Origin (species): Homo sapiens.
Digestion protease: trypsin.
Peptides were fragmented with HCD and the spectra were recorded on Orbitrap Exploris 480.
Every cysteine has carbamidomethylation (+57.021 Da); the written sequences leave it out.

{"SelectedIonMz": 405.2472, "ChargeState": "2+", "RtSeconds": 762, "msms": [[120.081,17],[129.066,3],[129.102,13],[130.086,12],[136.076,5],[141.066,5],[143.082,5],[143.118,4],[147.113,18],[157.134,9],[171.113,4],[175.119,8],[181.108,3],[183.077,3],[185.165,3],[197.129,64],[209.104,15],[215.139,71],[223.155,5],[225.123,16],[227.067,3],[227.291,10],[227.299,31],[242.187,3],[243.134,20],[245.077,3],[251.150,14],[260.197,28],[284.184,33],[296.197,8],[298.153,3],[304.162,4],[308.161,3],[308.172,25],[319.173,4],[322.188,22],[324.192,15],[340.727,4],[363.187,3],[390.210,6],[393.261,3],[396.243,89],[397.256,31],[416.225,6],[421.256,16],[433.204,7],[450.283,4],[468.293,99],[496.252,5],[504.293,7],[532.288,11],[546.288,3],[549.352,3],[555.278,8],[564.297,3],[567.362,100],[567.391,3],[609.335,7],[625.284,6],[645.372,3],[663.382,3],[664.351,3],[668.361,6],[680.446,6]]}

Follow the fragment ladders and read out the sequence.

Precursor m/z 405.2472, charge 2+, neutral mass 808.480 Da.

y series from the C-terminal end, starting value H2O + H+ (19.018):
y1 147.113: +128.095 = K
y2 260.197: +113.084 = L/I
y3 397.256: +137.059 = H
y4 468.293: +71.037 = A
y5 567.362: +99.069 = V
y6 680.446: +113.084 = L/I
From the last y ion up to MH+: 129.04 = E

For the b series, read from the N-terminus and start from a proton (1.007):
b2 243.134: +242.127 = a gap consistent with E + L/I, or K + N
b? 663.382: +420.248 = a gap that this step does not resolve
Subtract the last b ion from the whole peptide (MH+, less water): 128.09 = K

The peptide comes out as ELVAHLK, calculated mass 808.481 Da. Caveat: nothing in these steps tells L from I.

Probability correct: 99%
Peak labels:
567.36	y5
468.29	y4
396.24	precursor-H2O²⁺
215.14	a2
284.18	y5²⁺
397.26	y3
260.20	y2
308.17	int. VAH
322.19	int. AHL
243.13	b2
147.11	y1
225.12	b2-H2O
421.26	int. LVAH
324.19	b3-H2O
209.10	int. AH
251.15	int. HL
129.10	y1-H2O
130.09	y1-NH3
532.29	b5-H2O
680.45	y6
223.16	int. HL-CO
171.11	int. VA
450.28	y4-H2O
340.73	y6²⁺
143.12	int. VA-CO
645.37	b6-H2O
181.11	int. AH-CO
663.38	b6
242.19	y2-H2O